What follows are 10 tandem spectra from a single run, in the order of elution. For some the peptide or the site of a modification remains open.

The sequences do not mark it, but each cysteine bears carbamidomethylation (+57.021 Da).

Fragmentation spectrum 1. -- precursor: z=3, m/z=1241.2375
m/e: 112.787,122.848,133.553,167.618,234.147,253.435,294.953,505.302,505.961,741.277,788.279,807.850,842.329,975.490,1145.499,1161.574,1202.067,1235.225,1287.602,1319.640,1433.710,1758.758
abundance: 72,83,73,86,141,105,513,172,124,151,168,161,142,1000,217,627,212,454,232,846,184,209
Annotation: 234.147 [y_2], 505.302 [y_5], 975.490 [y_11], 1161.574 [y_12], 1319.640 [y_14], 1287.602 [b_12], 1235.225 [p-NH3+++]
Possible peptides:
1. NSNWESSASKPVSGWGEGGQNEIGTWGNGGNASLASK as its M+1 isotope: unlikely, 35%
2. NSNWESSASKPVSGWGEGGQN(deam)EIGTWGNGGNASLASK: unlikely, 10%
3. NSNWESSASKPVSGWGEGGQ(deam)NEIGTWGNGGNASLASK: unlikely, 10%

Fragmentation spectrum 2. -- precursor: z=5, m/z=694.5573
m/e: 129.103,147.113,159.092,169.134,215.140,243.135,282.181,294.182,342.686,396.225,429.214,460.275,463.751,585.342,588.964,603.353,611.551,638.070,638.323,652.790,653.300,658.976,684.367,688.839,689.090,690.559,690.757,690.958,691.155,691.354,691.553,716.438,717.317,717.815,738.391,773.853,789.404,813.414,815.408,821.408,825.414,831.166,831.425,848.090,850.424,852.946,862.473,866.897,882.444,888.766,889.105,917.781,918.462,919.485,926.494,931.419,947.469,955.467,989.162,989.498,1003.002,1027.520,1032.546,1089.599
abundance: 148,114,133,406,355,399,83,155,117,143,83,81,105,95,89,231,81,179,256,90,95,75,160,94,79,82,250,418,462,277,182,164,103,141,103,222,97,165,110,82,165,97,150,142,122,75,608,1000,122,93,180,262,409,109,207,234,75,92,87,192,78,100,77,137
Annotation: 147.113 [y_1], 460.275 [y_4], 684.367 [y_6], 342.686 [y_6++], 813.414 [y_7], 926.494 [y_8], 463.751 [y_8++], 789.404 [y_14++], 882.444 [y_15++], 821.408 [y_22+++], 850.424 [y_23+++], 888.766 [y_24+++], 917.781 [y_25+++], 955.467 [y_26+++], 989.162 [y_27+++], 815.408 [b_22+++], 129.103 [y_1-H2O], 989.498 [b_9-H2O], 690.958 [p-H2O^5], 691.155 [p-NH3^5], 159.092 [imm(W)], 691.354 [p-NH3^5 isotope], 691.553 [p-NH3^5 2nd isotope], 889.105 [y_24+++ isotope]
Possible peptides:
1. (ac)-KGYLTLSDSGDKVAVEWDKDHGVLESHLAEK: probable, 85%

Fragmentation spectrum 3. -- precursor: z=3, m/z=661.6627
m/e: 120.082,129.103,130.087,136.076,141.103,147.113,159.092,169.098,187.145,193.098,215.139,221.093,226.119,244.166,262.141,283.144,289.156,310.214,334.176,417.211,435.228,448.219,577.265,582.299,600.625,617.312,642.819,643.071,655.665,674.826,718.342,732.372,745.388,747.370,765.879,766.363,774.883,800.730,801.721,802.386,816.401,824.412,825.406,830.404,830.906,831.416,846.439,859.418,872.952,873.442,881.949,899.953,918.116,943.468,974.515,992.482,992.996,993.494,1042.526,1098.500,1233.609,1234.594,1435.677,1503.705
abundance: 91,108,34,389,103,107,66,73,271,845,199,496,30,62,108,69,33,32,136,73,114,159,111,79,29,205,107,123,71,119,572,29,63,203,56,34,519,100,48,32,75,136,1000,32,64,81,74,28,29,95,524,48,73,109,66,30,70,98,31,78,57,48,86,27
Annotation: 147.113 [y_1], 262.141 [y_2], 448.219 [y_3], 577.265 [y_4], 747.370 [y_6], 846.439 [y_7], 1233.609 [y_11], 617.312 [y_11++], 674.826 [y_12++], 1435.677 [y_13], 718.342 [y_13++], 774.883 [y_14++], 825.406 [y_15++], 881.949 [y_16++], 221.093 [b_2], 334.176 [b_3], 435.228 [b_4], 129.103 [y_1-H2O], 130.087 [y_1-NH3], 765.879 [y_14-H2O++], 766.363 [y_14-NH3++], 816.401 [y_15-H2O++], 872.952 [y_16-H2O++], 873.442 [y_16-NH3++], 417.211 [b_4-H2O], 193.098 [a_2], 655.665 [p-H2O+++], 187.145 [int LT-CO], 215.139 [int LT], 136.076 [imm(Y)], 159.092 [imm(W)]
Possible peptides:
1. GYLTLSDSGDKVAVEWDK: confident, 99%

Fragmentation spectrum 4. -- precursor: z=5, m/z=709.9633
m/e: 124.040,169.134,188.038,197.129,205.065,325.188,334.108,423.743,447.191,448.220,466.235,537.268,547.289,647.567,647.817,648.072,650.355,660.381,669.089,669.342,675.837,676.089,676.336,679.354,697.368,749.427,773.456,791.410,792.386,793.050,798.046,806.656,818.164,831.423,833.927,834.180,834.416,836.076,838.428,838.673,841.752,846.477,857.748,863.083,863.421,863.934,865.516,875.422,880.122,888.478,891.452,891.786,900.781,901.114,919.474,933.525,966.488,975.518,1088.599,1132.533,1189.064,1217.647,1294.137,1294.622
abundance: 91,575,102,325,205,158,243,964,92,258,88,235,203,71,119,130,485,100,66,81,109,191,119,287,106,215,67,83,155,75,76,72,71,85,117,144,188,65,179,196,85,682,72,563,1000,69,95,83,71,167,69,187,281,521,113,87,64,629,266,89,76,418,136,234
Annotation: 466.235 [y_4], 537.268 [y_5], 650.355 [y_6], 749.427 [y_7], 846.477 [y_8], 423.743 [y_8++], 933.525 [y_18++], 197.129 [b_2], 325.188 [b_3], 791.410 [b_7], 1294.137 [b_23++], 863.083 [b_23+++], 900.781 [b_24+++], 448.220 [y_4-H2O], 169.134 [a_2], 863.421 [b_23+++ isotope], 901.114 [b_24+++ isotope]
Possible peptides:
1. PVQLSEHPEWNESM(ox)HSLRISVGGLPVLASMTK: probable, 90%

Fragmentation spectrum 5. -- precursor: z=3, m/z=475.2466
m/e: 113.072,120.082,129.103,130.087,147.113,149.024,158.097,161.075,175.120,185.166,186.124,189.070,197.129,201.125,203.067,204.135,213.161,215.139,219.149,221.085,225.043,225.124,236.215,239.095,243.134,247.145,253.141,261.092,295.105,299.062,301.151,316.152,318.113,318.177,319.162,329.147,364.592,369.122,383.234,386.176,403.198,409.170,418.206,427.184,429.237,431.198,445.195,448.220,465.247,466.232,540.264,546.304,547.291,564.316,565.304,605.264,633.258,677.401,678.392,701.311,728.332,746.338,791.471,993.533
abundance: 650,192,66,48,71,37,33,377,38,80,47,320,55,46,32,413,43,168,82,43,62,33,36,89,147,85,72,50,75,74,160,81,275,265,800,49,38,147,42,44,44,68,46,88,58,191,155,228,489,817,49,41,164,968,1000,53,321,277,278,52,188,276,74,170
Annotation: 147.113 [y_1], 204.135 [y_2], 319.162 [y_3], 466.232 [y_4], 565.304 [y_5], 678.392 [y_6], 791.471 [y_7], 993.533 [y_9], 189.070 [b_2], 318.113 [b_3], 431.198 [b_4], 633.258 [b_6], 746.338 [b_7], 129.103 [y_1-H2O], 130.087 [y_1-NH3], 186.124 [y_2-H2O], 301.151 [y_3-H2O], 448.220 [y_4-H2O], 728.332 [b_7-H2O], 161.075 [a_2], 605.264 [a_6], 185.166 [int IV-CO], 201.125 [int LS], 203.067 [int SD], 213.161 [int IV], 215.139 [int EL-CO], 219.149 [int VF-CO], 225.124 [int EL-H2O], 243.134 [int EL], 247.145 [int VF], 261.092 [int ME], 316.152 [int LSD], 429.237 [int LSDL], 445.195 [int ELSD], 120.082 [imm(F)]
Possible peptides:
1. GMELSDLIVFN(deam)GK: probable, 85%

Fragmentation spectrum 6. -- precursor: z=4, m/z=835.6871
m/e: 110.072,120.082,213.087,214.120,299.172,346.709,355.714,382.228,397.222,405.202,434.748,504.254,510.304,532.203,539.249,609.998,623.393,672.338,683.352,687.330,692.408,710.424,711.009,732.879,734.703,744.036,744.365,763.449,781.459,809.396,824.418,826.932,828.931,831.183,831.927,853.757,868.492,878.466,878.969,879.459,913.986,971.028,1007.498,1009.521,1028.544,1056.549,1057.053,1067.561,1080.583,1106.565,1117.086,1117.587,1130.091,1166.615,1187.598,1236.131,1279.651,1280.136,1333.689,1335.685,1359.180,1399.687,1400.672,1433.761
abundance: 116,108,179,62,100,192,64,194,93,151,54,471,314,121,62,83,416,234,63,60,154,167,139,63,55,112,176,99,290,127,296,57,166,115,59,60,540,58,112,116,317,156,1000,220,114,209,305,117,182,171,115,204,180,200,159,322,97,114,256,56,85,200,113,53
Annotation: 672.338 [y_6], 809.396 [y_7], 405.202 [y_7++], 1007.498 [y_9], 504.254 [y_9++], 1106.565 [y_10], 1333.689 [y_13], 828.931 [y_16++], 878.466 [y_17++], 913.986 [y_18++], 1056.549 [y_21++], 1130.091 [y_22++], 1187.598 [y_23++], 1236.131 [y_24++], 824.418 [y_24+++], 1279.651 [y_25++], 1400.672 [b_14], 1117.587 [b_23++], 831.183 [p-H2O++++], 213.087 [int PD], 299.172 [int ANL], 532.203 [int PDFGD], 110.072 [imm(H)], 120.082 [imm(F)], 878.969 [y_17++ isotope], 1057.053 [y_21++ isotope]
Possible peptides:
1. (ac)-GANLLLSASPDFGDIAVSHVGAVVPTHGFSSFK: probable, 90%

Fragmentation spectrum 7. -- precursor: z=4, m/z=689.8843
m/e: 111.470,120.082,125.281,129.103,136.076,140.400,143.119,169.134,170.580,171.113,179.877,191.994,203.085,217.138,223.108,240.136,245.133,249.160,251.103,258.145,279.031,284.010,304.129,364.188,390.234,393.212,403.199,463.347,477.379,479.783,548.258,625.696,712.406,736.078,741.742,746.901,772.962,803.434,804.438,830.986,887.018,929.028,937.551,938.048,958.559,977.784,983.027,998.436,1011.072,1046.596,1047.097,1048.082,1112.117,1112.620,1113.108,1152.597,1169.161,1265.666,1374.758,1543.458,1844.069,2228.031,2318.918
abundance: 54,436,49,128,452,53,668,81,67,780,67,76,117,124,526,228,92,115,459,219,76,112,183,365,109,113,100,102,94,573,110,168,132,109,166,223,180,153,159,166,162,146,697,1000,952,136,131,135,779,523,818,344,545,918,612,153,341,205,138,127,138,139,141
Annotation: 390.234 [y_4], 958.559 [y_9], 479.783 [y_9++], 772.962 [y_14++], 887.018 [y_16++], 937.551 [y_17++], 1011.072 [y_18++], 1046.596 [y_19++], 1112.117 [y_20++], 741.742 [y_20+++], 171.113 [b_2], 258.145 [b_3], 129.103 [y_1-H2O], 929.028 [y_17-NH3++], 240.136 [b_3-H2O], 403.199 [b_4-H2O], 143.119 [a_2], 203.085 [int MA], 217.138 [int IM-CO], 223.108 [int SY-CO], 245.133 [int IM], 251.103 [int SY], 364.188 [int SYI], 120.082 [imm(F)], 136.076 [imm(Y)], 938.048 [y_17++ isotope], 1047.097 [y_19++ isotope], 1112.620 [y_20++ isotope]
Possible peptides:
1. VASYIMAFTLDGRFLLPETKIGSVK: probable, 90%

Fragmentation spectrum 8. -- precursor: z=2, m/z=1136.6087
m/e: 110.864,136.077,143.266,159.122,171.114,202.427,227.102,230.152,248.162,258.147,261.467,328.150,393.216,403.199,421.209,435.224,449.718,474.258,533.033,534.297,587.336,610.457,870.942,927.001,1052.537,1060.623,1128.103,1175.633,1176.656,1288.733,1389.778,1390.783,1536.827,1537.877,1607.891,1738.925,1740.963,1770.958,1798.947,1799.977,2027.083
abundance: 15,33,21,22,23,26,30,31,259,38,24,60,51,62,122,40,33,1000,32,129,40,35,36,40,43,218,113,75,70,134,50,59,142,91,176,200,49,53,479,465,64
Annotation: 248.162 [y_2], 474.258 [y_4], 587.336 [y_5], 1060.623 [y_9], 1175.633 [y_10], 1288.733 [y_11], 1389.778 [y_12], 1536.827 [y_13], 1607.891 [y_14], 1738.925 [y_15], 171.114 [b_2], 258.147 [b_3], 421.209 [b_4], 534.297 [b_5], 1798.947 [b_16], 403.199 [b_4-H2O], 230.152 [a_3], 393.216 [a_4], 1770.958 [a_16], 1128.103 [p-NH3++], 227.102 [int PE], 328.150 [int PET], 435.224 [int ASYI], 136.077 [imm(Y)], 1390.783 [y_12 isotope]
Possible peptides:
1. VASYIMAFTLDGRFLLPETK: confident, 99%

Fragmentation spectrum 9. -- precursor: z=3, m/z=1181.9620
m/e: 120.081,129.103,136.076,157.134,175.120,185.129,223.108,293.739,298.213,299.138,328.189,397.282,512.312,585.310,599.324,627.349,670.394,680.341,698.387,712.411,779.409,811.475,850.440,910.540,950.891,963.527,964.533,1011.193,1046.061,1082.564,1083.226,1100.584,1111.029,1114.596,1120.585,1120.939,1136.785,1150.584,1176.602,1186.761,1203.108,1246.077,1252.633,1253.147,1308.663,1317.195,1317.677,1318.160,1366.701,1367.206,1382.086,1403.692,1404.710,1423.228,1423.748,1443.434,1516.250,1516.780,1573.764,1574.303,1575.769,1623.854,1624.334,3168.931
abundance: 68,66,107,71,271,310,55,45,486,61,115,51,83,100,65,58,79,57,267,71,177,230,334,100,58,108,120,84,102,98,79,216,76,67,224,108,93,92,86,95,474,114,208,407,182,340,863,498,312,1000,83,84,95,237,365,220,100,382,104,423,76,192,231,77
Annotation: 175.120 [y_1], 680.341 [y_5], 779.409 [y_6], 850.440 [y_7], 963.527 [y_8], 1100.584 [y_9], 964.533 [y_16++], 1046.061 [y_17++], 1253.147 [y_21++], 1317.677 [y_22++], 1367.206 [y_23++], 1423.748 [y_24++], 1516.780 [y_25++], 1574.303 [y_26++], 1623.854 [y_27++], 1120.585 [y_28+++], 185.129 [b_2], 298.213 [b_3], 397.282 [b_4], 512.312 [b_5], 698.387 [b_6], 811.475 [b_7], 910.540 [b_8], 1082.564 [y_9-H2O], 1308.663 [y_22-H2O++], 157.134 [a_2], 670.394 [a_6], 328.189 [int LVD], 136.076 [imm(Y)]
Possible peptides:
1. AILVDWLVEVGEEYKLQN(deam)ETLHLAVNYIDR: possible, 60%
2. AILVDWLVEVGEEYKLQ(deam)NETLHLAVNYIDR: unlikely, 30%

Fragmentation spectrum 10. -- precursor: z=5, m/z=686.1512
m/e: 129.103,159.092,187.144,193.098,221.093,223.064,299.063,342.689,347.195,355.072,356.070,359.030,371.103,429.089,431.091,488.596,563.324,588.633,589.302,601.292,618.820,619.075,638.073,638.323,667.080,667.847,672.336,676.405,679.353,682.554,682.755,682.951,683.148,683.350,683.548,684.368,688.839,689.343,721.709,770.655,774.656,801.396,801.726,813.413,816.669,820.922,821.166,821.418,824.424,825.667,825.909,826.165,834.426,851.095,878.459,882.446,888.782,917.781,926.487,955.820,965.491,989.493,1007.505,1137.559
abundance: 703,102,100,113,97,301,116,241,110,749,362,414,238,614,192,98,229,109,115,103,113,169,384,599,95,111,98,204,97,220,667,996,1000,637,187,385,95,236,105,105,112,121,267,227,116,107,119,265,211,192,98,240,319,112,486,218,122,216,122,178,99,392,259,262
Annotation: 347.195 [y_3], 684.368 [y_6], 342.689 [y_6++], 813.413 [y_7], 926.487 [y_8], 667.847 [y_12++], 882.446 [y_15++], 588.633 [y_15+++], 821.418 [y_22+++], 888.782 [y_24+++], 917.781 [y_25+++], 563.324 [b_5], 676.405 [b_6], 878.459 [b_8], 965.491 [b_9], 1137.559 [b_11], 801.396 [b_22+++], 834.426 [b_23+++], 129.103 [y_1-H2O], 682.554 [p-H2O^5], 682.755 [p-NH3^5], 159.092 [imm(W)], 682.951 [p-NH3^5 isotope], 683.148 [p-NH3^5 2nd isotope], 683.350 [p-NH3^5 3rd isotope], 801.726 [b_22+++ isotope]
Possible peptides:
1. KGYLTLSDSGDKVAVEWDKDHGVLESHLAEK: probable, 90%

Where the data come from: Sampled organism(s): Homo sapiens. The protein sample was treated with trypsin for digestion. Fragmentation = HCD.